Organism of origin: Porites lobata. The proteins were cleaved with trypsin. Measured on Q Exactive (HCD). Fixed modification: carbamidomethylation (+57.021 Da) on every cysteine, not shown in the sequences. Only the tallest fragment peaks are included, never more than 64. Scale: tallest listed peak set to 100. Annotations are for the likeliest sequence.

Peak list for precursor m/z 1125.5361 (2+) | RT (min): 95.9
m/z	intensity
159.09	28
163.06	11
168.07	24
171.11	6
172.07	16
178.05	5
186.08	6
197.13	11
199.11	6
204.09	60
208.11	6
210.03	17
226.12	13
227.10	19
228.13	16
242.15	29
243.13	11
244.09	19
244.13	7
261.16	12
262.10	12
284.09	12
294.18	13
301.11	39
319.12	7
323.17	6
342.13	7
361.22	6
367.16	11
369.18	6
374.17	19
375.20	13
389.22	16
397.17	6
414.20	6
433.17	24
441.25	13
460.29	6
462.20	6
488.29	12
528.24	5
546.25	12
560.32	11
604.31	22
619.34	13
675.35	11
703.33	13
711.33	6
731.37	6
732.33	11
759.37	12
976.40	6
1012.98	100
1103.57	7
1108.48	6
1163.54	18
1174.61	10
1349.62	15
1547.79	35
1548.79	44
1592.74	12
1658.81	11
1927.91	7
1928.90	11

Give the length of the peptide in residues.
Residue count: 20.

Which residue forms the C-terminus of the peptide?
Asparagine, N.

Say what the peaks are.
262.10	y2
319.12	y3
433.17	y4
546.25	y5
171.11	b2
242.15	b3
389.22	b4
488.29	b5
731.37	b7
1163.54	b11
1349.62	b12
244.09	y2-H2O
301.11	y3-H2O
528.24	y5-H2O
361.22	a4
460.29	a5
375.20	int(FVQ)
414.20	int(LNGE)
732.33	int(PDGYWI)
159.09	Imm-W

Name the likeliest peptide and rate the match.
GIAFVQDPDGYWIELLNGEN, 0.99

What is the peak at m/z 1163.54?
It is b11 at m/z 1163.54: the first 11 residues (GIAFVQDPDGY), charge 1+.

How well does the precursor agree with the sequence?
Calculated m/z 1125.5393 implies an error of -2.9 ppm.